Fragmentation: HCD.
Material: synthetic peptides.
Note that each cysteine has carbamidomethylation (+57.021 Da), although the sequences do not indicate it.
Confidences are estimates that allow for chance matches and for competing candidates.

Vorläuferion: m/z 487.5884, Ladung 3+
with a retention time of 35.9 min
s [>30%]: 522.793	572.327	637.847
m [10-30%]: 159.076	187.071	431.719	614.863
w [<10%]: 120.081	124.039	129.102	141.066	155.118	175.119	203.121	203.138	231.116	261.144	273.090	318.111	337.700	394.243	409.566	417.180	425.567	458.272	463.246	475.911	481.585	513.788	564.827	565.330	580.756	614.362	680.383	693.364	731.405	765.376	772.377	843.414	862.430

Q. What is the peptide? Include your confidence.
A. GEMVEQLRELTR
How sure: firm, 99%
Close rivals: -

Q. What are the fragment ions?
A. y10++ at 637.847 | y9++ at 572.327 | y8++ at 522.793 | b2 at 187.071 | a2 at 159.076 | y10+++ at 425.567 | precursor-H2O+++ at 481.585 | int MV-CO at 203.121 | b3 at 318.111 | y7++ at 458.272 | int MV at 231.116 | y6++ at 394.243 | y11-H2O++ at 693.364 | y8-H2O++ at 513.788 | y5++ at 337.700 | b4 at 417.180 | y1 at 175.119